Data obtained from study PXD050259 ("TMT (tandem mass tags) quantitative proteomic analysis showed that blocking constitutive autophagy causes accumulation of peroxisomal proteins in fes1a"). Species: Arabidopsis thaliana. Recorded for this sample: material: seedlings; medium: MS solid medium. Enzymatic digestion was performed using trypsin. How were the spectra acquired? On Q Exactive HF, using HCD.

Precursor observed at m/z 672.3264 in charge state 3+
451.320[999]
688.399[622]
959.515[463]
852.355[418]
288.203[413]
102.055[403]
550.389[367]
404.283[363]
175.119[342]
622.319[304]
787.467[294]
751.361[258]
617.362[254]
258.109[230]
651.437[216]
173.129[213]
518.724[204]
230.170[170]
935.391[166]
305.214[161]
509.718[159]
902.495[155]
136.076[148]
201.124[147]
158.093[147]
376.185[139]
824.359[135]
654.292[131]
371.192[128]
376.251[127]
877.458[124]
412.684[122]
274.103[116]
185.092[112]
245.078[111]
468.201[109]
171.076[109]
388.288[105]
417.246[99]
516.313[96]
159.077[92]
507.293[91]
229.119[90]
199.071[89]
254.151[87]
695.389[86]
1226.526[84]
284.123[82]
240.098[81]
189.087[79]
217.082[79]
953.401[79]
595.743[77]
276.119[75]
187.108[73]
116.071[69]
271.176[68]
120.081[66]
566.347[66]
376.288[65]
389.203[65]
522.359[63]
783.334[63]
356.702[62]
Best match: (tmtpro)-VCDECTTGDVATVELR 99%
Intensity explained: 42%
Backbone bonds with an ion: 13 of 15
Neutral mass: 2013.957 Da
Order taken from the database: C5-T7
Peak assignments: 102.055 [imm(E)] | 158.093 [y1-NH3+] | 175.119 [y1+] | 271.176 [y2-NH3+] | 274.103 [int TGD] | 288.203 [y2+] | 305.214 [intact tag] | 376.288 [a1+] | 404.283 [b1+] | 417.246 [y3+] | 507.293 [b2+] | 516.313 [y4+] | 617.362 [y5+] | 622.319 [b3+] | 688.399 [y6+] | 751.361 [b4+] | 787.467 [y7+] | 902.495 [y8+] | 959.515 [y9+]